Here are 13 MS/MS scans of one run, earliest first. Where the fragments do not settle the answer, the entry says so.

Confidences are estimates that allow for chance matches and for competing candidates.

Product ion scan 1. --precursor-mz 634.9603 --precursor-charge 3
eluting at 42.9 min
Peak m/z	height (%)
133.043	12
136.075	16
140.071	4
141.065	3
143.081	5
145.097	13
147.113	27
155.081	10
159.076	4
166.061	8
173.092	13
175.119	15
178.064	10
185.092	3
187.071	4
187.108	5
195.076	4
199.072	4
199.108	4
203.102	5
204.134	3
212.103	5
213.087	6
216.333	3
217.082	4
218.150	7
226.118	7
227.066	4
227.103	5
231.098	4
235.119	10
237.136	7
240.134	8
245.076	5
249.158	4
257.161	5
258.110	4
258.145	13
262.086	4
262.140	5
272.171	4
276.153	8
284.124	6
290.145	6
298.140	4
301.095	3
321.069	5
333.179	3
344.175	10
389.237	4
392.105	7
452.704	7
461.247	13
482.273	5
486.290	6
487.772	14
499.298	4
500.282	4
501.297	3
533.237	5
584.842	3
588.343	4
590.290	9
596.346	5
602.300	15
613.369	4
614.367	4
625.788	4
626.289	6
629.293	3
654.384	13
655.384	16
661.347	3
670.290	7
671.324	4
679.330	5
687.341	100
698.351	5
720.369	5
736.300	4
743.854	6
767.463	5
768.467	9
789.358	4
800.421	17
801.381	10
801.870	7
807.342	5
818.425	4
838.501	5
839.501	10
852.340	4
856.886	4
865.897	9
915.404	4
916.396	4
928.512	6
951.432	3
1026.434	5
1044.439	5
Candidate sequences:
- ATEDEGS[Formyl]EQKIPEATNR (highly likely)
Fragment annotation:
a2 145.097
b2-H2O 155.081
b2 173.092
y1 175.119
b3-H2O 284.124
int. PEA 298.140
y6²⁺ 344.175
y4 461.247
y5 590.290
prec-NH3³⁺ 629.293
y12²⁺ 679.330
y6 687.341
y13²⁺ 743.854
y7 800.421
y14²⁺ 801.381
y15-H2O²⁺ 856.886
y15²⁺ 865.897
y8 928.512

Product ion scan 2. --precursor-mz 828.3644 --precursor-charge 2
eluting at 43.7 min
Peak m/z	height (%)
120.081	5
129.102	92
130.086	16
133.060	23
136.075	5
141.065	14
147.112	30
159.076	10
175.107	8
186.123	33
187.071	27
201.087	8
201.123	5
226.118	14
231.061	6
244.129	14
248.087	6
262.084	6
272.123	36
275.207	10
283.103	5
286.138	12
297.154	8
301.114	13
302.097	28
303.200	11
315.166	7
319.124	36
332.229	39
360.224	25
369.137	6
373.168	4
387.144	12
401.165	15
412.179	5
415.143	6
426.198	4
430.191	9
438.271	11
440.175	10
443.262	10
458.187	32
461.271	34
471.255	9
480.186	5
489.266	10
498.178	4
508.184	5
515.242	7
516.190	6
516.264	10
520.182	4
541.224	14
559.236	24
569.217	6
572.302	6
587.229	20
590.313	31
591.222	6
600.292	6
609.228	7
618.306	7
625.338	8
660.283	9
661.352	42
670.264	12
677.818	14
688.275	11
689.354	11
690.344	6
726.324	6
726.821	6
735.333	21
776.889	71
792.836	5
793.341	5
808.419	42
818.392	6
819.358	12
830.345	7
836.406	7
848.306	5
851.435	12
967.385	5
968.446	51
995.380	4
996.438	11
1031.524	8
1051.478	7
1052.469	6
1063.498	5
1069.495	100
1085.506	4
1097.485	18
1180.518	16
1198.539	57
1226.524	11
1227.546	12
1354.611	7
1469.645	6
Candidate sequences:
- ADDK[Formyl]ETC[Carbamidomethyl]FAEEGKK (highly likely)
Fragment annotation:
immonium F 120.081
y1-H2O 129.102
y1-NH3 130.086
y1 147.112
a2 159.076
int. GK 186.123
b2 187.071
int. AE 201.087
int. DD 231.061
int. DK[Formyl]-CO 244.129
int. TC[Carbamidomethyl] 262.084
int. DK[Formyl] 272.123
y2 275.207
int. K[Formyl]E 286.138
int. EGK-H2O 297.154
b3 302.097
int. EGK 315.166
y3 332.229
int. DK[Formyl]E 401.165
a4 430.191
b4-H2O 440.175
y4-H2O 443.262
b4 458.187
y4 461.271
int. C[Carbamidomethyl]FAE 508.184
int. DDK[Formyl]E 516.190
a5 559.236
b5-H2O 569.217
y5-H2O 572.302
b5 587.229
y5 590.313
a6 660.283
y6 661.352
b6-H2O 670.264
y11²⁺ 677.818
b6 688.275
y12-H2O²⁺ 726.324
y12-NH3²⁺ 726.821
y12²⁺ 735.333
y7 808.419
prec-H2O²⁺ 819.358
b7 848.306
a8 967.385
y8 968.446
b8 995.380
y9-H2O 1051.478
y9-NH3 1052.469
y9 1069.495
y10-H2O 1180.518
y10 1198.539
y12 1469.645

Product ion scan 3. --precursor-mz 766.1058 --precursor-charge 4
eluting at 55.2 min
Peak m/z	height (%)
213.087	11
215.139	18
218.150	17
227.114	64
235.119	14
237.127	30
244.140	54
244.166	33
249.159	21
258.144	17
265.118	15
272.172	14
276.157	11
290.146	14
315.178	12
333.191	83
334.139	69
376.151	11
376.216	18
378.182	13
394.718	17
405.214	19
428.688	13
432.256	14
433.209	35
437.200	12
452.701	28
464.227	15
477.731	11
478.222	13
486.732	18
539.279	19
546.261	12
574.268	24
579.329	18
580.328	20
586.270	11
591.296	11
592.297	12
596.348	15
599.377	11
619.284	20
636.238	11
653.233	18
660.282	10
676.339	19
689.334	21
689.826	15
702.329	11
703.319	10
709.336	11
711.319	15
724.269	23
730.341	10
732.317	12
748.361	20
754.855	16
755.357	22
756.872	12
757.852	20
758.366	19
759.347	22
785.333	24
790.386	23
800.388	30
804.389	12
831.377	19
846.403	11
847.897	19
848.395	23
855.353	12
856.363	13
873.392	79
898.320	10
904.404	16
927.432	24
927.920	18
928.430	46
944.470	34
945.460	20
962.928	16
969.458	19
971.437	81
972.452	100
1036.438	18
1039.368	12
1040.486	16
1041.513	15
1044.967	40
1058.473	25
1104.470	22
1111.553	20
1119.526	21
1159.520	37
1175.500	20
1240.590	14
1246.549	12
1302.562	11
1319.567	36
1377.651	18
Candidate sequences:
- SRW[Oxidation]QEGNVFSC[Carbamidomethyl]SVMHEALHNHYTQK (about even)
Fragment annotation:
b2-NH3 227.114
b2 244.140
y2-NH3 258.144
y3 376.216
b7-H2O²⁺ 428.688
y7²⁺ 464.227
b8-H2O²⁺ 478.222
y4 539.279
b4 574.268
y5 676.339
y11²⁺ 689.334
b5 703.319
y12²⁺ 754.855
y12²⁺ iso1 755.357
y6 790.386
y13²⁺ 804.389
y14²⁺ 847.897
y14²⁺ iso1 848.395
b7-H2O 856.363
y7 927.432
y15²⁺ 927.920
y16-NH3²⁺ 962.928
y16²⁺ 971.437
y17²⁺ 1044.967
y9 1111.553
y10 1240.590
y11 1377.651

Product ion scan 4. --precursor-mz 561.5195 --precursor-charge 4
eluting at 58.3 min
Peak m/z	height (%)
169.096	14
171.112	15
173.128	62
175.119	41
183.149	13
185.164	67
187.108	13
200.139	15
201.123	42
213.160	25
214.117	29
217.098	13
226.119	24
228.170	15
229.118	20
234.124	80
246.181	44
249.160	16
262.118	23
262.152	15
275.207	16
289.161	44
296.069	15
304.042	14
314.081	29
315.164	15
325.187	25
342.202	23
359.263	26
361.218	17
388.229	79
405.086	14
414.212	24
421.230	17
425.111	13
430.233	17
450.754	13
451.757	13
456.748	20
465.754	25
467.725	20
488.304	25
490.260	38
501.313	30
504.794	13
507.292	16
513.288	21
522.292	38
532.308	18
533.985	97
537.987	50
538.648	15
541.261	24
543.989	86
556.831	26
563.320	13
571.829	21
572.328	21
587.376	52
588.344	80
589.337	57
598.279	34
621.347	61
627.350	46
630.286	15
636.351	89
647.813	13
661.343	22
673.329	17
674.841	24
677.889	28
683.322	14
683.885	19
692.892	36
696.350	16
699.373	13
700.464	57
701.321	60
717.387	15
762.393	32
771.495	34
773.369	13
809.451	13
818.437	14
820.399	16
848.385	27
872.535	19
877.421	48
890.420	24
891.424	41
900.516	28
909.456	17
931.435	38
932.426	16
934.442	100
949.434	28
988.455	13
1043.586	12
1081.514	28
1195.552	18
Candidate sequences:
- LYHSEAFTVNFGDTEE[Carbamidomethyl]AKK (about even)
- LYHSEAFTVNFGDTEEAK[Carbamidomethyl]K (less likely)
Fragment annotation, taking the likeliest candidate:
a2 249.160
y2 275.207
int. TVN 315.164
b3 414.212
y8²⁺ 467.725
y4 532.308
y9²⁺ 541.261
y10²⁺ 598.279
b5 630.286
y11²⁺ 647.813
y5 661.343
a6 673.329
b6 701.321
y6 762.393
a7 820.399
b7 848.385
y7 877.421
b8-H2O 931.435
y8 934.442
b8 949.434
y9 1081.514
y10 1195.552

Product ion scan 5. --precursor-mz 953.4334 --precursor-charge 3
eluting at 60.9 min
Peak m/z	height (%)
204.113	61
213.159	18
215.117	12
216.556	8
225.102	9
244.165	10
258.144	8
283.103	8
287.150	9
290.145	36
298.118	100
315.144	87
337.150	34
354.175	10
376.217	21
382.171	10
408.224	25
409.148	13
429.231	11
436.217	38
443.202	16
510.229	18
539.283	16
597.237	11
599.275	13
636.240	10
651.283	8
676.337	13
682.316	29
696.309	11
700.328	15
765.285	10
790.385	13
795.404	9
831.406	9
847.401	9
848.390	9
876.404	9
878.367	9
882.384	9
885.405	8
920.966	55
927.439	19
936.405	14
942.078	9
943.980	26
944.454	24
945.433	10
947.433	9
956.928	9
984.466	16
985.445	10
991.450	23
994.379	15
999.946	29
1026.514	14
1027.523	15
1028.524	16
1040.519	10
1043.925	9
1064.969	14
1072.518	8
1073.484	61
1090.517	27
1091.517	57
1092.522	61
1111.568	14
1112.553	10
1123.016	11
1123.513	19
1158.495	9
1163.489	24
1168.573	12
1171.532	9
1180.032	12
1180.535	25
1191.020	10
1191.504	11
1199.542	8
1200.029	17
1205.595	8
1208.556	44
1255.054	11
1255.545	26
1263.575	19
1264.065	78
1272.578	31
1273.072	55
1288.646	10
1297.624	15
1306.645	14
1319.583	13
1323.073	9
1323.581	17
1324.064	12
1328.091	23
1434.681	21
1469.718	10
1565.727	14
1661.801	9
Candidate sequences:
- WQQGNVFSC[Carbamidomethyl]SVMHE[Carbamidomethyl]ALHNHYTQK (more likely than not)
Fragment annotation:
y2-NH3 258.144
a2 287.150
b2-NH3 298.118
b2 315.144
y3 376.217
b3 443.202
y4 539.283
b5-NH3 597.237
y5 676.337
b6-NH3 696.309
y6 790.385
y14²⁺ 876.404
y7 927.439
b8 947.433
y16²⁺ 999.946
y8 1040.519
y17-NH3²⁺ 1064.969
y17²⁺ 1073.484
y9 1111.568
y18²⁺ 1123.016
y18²⁺ iso1 1123.513
y19-NH3²⁺ 1171.532
y19²⁺ 1180.032
y19²⁺ iso1 1180.535
y20-H2O²⁺ 1199.542
y20-NH3²⁺ 1200.029
y20²⁺ 1208.556
y21-H2O²⁺ 1263.575
y21-NH3²⁺ 1264.065
y21²⁺ 1272.578
y21²⁺ iso1 1273.072
y10 1297.624
y22-NH3²⁺ 1328.091
y11 1434.681
y12 1565.727

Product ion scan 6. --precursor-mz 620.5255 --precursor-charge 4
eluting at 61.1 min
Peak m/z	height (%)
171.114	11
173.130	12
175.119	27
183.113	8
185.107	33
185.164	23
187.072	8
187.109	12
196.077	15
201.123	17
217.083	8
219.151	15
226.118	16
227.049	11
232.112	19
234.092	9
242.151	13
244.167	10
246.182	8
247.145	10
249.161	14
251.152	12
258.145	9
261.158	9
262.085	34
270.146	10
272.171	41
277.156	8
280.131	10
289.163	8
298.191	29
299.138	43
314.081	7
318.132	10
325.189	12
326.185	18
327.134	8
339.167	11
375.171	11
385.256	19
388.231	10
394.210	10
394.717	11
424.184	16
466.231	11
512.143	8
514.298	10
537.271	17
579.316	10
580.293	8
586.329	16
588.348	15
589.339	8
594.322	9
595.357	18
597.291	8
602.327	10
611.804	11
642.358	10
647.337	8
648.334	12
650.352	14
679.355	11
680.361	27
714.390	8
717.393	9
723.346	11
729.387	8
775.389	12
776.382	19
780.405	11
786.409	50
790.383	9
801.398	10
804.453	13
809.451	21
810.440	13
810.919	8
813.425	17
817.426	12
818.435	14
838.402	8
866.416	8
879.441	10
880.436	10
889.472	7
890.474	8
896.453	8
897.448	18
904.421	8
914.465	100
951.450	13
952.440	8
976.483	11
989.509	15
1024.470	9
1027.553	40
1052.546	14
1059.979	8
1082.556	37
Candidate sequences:
- TC[Carbamidomethyl]VAD[Dehydrated]ESAENC[Carbamidomethyl]DKSLHTLFGDK (less likely)
- TC[Carbamidomethyl]VADESAENC[Carbamidomethyl]D[Dehydrated]KSLHTLFGDK (less likely)
- TC[Carbamidomethyl]VADES[Dehydrated]AENC[Carbamidomethyl]DKSLHTLFGDK (less likely)
Fragment annotation, taking the likeliest candidate:
a2 234.092
b2 262.085
y4 466.231
y5 579.316
y6 680.361
y7 817.426
y18²⁺ 1024.470
y19²⁺ 1059.979

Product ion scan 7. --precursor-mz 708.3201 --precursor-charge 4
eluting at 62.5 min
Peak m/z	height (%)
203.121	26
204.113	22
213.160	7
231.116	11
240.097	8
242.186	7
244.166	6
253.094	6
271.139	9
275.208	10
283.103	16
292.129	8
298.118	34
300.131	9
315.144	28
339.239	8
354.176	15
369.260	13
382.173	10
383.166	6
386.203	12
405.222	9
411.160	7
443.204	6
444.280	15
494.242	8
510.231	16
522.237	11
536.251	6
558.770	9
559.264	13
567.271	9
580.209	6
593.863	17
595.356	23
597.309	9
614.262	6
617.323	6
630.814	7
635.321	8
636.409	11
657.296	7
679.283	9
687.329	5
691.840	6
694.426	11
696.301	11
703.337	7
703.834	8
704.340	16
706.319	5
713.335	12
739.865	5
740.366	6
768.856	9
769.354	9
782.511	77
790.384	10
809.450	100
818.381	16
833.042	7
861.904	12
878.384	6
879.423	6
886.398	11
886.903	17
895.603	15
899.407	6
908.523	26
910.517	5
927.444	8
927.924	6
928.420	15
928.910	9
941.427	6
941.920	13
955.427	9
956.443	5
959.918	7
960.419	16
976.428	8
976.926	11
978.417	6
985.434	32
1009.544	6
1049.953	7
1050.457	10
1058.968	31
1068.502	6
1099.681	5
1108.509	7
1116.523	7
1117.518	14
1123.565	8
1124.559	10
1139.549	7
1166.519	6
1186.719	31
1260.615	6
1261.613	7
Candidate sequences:
- WQEGNVFSC[Carbamidomethyl]SVMHEALHNHYT[Formyl]QK (highly likely)
Fragment annotation:
int. GNV 271.139
b2-NH3 298.118
b2 315.144
y3-H2O 386.203
y4 567.271
y16³⁺ 657.296
b6-H2O 696.301
y11²⁺ 703.337
y11²⁺ iso1 703.834
y5 704.340
y17³⁺ 706.319
y12²⁺ 768.856
y12²⁺ iso1 769.354
y6 818.381
y14²⁺ 861.904
y15²⁺ 941.920
y7 955.427
y16-H2O²⁺ 976.428
y16-NH3²⁺ 976.926
y16²⁺ 985.434
y17-H2O²⁺ 1049.953
y17-NH3²⁺ 1050.457
y17²⁺ 1058.968
y8 1068.502
y18²⁺ 1108.509
y9 1139.549

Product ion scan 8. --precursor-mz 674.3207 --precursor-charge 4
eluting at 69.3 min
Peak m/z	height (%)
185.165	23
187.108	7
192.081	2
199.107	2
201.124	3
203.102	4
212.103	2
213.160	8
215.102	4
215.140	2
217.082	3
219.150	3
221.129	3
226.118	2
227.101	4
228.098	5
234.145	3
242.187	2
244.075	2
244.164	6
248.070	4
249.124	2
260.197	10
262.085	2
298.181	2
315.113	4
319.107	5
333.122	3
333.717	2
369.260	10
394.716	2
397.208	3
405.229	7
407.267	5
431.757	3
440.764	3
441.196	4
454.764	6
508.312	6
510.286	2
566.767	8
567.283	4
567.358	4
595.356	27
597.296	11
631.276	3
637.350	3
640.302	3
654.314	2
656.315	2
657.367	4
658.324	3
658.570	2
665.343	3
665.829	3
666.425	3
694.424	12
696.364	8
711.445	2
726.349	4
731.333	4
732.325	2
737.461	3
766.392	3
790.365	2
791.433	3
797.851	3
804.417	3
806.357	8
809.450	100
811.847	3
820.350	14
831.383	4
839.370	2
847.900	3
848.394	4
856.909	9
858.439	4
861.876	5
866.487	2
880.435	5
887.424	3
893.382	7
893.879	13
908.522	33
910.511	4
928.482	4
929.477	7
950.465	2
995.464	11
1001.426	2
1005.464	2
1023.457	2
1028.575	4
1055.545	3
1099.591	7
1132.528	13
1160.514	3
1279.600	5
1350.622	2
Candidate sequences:
- LVRPEVDVM[Oxidation]C[Carbamidomethyl]T[Formyl]AFHDNEETFLK (highly likely)
Fragment annotation:
a2 185.165
int. VD-CO 187.108
int. PE-CO 199.107
b2 213.160
int. VD 215.102
int. TF-CO 221.129
int. PE 227.101
y2-H2O 242.187
int. TF 249.124
y2 260.197
b5²⁺ 298.181
b3 369.260
b7²⁺ 405.229
y3 407.267
int. PEVD 441.196
b8²⁺ 454.764
y4 508.312
y9²⁺ 566.767
a5 567.358
b5 595.356
y5 637.350
y10²⁺ 640.302
a6 666.425
b6 694.424
y12-H2O²⁺ 731.333
y6 766.392
b7-H2O 791.433
b7 809.450
y13-NH3²⁺ 811.847
y13²⁺ 820.350
y14-CH4SO²⁺ 861.876
y7 880.435
y14²⁺ 893.879
b8 908.522
y8 995.464
b9 1055.545
y9 1132.528
y10 1279.600
y11 1350.622

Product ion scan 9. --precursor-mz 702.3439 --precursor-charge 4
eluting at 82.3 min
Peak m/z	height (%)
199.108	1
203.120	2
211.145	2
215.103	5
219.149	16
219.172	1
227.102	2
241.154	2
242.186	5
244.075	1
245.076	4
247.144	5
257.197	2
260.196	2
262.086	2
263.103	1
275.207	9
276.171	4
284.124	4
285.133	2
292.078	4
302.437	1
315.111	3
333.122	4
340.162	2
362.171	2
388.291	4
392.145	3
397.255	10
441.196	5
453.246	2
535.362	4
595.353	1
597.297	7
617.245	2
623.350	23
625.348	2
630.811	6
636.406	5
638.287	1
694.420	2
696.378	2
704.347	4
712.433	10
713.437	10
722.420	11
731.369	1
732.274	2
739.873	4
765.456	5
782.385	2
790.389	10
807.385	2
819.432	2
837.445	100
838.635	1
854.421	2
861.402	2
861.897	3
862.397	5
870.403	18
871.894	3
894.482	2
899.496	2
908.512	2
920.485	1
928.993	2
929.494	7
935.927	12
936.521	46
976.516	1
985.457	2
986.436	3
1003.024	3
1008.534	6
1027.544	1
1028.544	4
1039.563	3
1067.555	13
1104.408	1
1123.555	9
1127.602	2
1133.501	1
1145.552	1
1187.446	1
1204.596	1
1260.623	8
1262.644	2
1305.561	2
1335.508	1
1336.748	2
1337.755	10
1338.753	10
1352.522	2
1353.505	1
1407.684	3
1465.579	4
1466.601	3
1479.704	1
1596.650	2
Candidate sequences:
- [Formyl]-LVRPEVDVMC[Carbamidomethyl]TAFHDNEETFLKK (highly likely)
Fragment annotation:
int. PE-CO 199.108
int. VD 215.103
int. PE 227.102
b2 241.154
int. LK 242.186
int. C[Carbamidomethyl]T-H2O 244.075
y2-H2O 257.197
int. C[Carbamidomethyl]T 262.086
y2 275.207
int. FH 285.133
int. MC[Carbamidomethyl] 292.078
int. C[Carbamidomethyl]TA-H2O 315.111
int. C[Carbamidomethyl]TA 333.122
y3 388.291
b3 397.255
int. PEVD 441.196
y4 535.362
a5 595.353
b5 623.350
y10²⁺ 630.811
y5 636.406
b16³⁺ 638.287
a6 694.420
y11²⁺ 704.347
b6 722.420
y12²⁺ 739.873
y6 765.456
y13²⁺ 790.389
b7-H2O 819.432
b7 837.445
y14-H2O²⁺ 861.402
y14-NH3²⁺ 861.897
y14-NH3²⁺ iso1 862.397
y14²⁺ 870.403
y7 894.482
a8 908.512
y15²⁺ 935.927
b8 936.521
y16²⁺ 985.457
y8 1008.534
a9 1039.563
b9 1067.555
y9 1123.555
y10 1260.623
y11 1407.684

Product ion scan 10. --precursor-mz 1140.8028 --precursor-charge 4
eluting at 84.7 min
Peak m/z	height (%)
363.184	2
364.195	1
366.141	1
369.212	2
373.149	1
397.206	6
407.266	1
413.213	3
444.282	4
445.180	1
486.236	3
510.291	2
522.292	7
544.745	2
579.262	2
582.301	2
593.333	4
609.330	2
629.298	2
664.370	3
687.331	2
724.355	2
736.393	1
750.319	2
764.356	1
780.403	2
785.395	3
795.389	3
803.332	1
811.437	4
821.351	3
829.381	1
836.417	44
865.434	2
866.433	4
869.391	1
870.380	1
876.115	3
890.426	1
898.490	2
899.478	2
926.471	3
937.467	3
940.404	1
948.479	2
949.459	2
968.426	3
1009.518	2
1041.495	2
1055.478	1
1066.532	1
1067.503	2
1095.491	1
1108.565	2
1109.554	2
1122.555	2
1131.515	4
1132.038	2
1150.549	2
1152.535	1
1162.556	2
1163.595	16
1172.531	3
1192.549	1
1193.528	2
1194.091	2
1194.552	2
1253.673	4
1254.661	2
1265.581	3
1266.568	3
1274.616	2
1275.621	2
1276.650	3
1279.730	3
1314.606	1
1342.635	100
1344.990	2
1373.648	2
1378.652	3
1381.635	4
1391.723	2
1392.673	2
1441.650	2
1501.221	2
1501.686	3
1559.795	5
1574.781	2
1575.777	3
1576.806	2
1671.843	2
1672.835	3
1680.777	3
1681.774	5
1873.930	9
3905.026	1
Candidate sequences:
- LK[Trimethyl]EC[Carbamidomethyl]C[Carbamidomethyl]EKPLLEKSHC[Carbamidomethyl]IAEVENDEM[Oxidation]PADLPSLAADFVESK (less likely)
- LKEC[Carbamidomethyl]C[Carbamidomethyl]EK[Trimethyl]PLLEKSHC[Carbamidomethyl]IAEVENDEM[Oxidation]PADLPSLAADFVESK (less likely)
- LKEC[Carbamidomethyl]C[Carbamidomethyl]EKPLLEK[Trimethyl]SHC[Carbamidomethyl]IAEVENDEM[Oxidation]PADLPSLAADFVESK (less likely)
Fragment annotation, taking the likeliest candidate:
y3 363.184
y11²⁺ 582.301
y5 609.330
y6 724.355
y15²⁺ 780.403
y7 795.389
y8 866.433
y26³⁺ 968.426
y10 1066.532
b27³⁺ 1095.491
y11 1163.595
b30³⁺ 1194.552
y13 1391.723
b24²⁺ 1501.221
y15 1559.795
y30²⁺ 1680.777

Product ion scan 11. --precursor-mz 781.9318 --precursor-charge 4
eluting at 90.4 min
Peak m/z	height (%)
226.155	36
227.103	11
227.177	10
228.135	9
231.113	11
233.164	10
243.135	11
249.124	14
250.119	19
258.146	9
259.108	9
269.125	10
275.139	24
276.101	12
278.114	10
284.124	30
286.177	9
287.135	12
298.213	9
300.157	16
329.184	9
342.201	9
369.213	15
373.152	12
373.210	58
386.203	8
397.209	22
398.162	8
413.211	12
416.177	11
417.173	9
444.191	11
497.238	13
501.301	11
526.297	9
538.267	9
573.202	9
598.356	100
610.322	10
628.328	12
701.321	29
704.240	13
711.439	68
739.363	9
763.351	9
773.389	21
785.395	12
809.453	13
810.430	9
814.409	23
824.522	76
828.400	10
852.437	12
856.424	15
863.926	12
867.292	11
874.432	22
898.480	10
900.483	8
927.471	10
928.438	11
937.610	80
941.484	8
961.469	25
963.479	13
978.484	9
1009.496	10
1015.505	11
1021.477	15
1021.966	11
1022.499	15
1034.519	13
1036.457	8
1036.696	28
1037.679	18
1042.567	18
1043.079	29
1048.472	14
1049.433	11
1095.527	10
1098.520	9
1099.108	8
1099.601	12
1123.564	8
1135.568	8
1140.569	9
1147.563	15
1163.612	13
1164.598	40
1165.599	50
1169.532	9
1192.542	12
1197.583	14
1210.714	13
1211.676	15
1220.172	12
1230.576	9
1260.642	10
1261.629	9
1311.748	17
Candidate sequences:
- VAEGTQVLELPFKGDDIT[Formyl]M[Oxidation]VLILPKPEK (less likely)
- VAEGTQVLELPFK[Formyl]GDDITM[Oxidation]VLILPKPEK (less likely)
Fragment annotation, taking the likeliest candidate:
y2-H2O 258.146
int. GTQ-H2O 269.125
int. GTQ 287.135
b3 300.157
int. TQV 329.184
int. VLE 342.201
y3 373.210
int. GTQV 386.203
int. EGTQ 416.177
y4 501.301
y5 598.356
y6 711.439
y7 824.522
b9 927.471
y8 937.610
y9 1036.696
y18²⁺ 1043.079
y19²⁺ 1099.601
y21-H2O²⁺ 1211.676

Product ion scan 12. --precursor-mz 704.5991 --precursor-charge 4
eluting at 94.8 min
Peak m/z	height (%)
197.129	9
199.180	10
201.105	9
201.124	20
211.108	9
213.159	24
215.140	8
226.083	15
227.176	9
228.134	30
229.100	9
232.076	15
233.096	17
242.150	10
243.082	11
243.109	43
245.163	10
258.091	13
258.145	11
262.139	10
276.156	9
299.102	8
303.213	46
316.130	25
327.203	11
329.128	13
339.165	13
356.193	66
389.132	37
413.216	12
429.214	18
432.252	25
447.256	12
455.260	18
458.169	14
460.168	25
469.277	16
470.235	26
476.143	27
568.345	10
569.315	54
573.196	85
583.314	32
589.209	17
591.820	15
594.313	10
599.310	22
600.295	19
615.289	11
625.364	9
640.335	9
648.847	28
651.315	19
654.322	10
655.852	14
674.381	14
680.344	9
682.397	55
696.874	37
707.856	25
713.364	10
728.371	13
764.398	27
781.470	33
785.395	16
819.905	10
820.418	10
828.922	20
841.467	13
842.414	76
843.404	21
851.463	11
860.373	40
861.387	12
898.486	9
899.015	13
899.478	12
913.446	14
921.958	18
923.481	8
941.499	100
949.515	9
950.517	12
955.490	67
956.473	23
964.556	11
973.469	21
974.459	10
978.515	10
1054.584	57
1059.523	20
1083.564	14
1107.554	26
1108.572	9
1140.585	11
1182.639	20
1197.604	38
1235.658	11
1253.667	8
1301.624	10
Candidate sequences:
- [Delta:H(2)C(2)]-SM[Oxidation]GGKEDLIWELLNQAQEHFGKDK (less likely)
Fragment annotation:
a2 233.096
b2-H2O 243.082
b5-H2O²⁺ 243.109
y2 262.139
int. LNQ 356.193
int. IWE 429.214
y4 447.256
int. LLNQ 469.277
y11²⁺ 651.315
y12²⁺ 707.856
y6-H2O 713.364
y13²⁺ 764.398
y14²⁺ 828.922
y7-H2O 842.414
y7-NH3 843.404
b8 860.373
y15-NH3²⁺ 913.446
y15²⁺ 921.958
b9 973.469
y9 1059.523
y11 1301.624

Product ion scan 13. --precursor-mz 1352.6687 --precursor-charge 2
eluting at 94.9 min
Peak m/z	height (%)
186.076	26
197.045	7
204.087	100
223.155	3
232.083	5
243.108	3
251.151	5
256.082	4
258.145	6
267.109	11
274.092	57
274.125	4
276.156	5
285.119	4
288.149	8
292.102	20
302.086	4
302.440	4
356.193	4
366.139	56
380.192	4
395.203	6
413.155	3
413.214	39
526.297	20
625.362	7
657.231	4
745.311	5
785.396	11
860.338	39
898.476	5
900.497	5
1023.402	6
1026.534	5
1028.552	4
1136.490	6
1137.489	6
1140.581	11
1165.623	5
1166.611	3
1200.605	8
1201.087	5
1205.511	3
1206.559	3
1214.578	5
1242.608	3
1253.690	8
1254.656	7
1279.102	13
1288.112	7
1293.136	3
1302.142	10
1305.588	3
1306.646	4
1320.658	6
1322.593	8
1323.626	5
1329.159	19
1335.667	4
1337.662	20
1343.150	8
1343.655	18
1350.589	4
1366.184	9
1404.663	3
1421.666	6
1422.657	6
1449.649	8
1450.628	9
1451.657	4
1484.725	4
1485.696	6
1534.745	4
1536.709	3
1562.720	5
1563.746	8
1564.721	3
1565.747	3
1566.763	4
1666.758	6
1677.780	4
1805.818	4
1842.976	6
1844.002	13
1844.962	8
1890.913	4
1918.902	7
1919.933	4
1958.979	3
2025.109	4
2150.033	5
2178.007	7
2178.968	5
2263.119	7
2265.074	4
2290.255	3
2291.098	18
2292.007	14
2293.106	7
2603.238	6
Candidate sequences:
- RM[Oxidation]PC[Carbamidomethyl]AE[Methyl]DYLSVVLNQLC[Carbamidomethyl]VLHEK (less likely)
- RM[Oxidation]PC[Carbamidomethyl]AED[Methyl]YLSVVLNQLC[Carbamidomethyl]VLHEK (less likely)
- R[Methyl]M[Oxidation]PC[Carbamidomethyl]AEDYLSVVLNQLC[Carbamidomethyl]VLHEK (less likely)
Fragment annotation, taking the likeliest candidate:
y2-H2O 258.145
y2 276.156
y3-H2O 395.203
y3 413.214
y4 526.297
y5 625.362
y6 785.396
y7 898.476
y8 1026.534
y9 1140.581
y20²⁺ 1201.087
b20-NH3²⁺ 1206.559
y10 1253.690
prec-CH4SO²⁺ 1320.658
prec-H2O²⁺ 1343.655
b12 1451.657
b13 1564.721
b16 1919.933

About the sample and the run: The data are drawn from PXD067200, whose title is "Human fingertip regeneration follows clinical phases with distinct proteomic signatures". The material is from Homo sapiens. Wound fluid proteins separated by gel; gel regions excised, reduced, alkylated, in-gel trypsin digested; retention time peptide standards spiked; nano-LC with trap column, 90 min gradient; Q Exactive HF data-dependent acquisition, label-free. The sample: material: wound fluid; clinical group: fingertip amputation wound; treatment: silicone finger cap. Protease used: trypsin. Measurements were performed with Q Exactive HF as the instrument.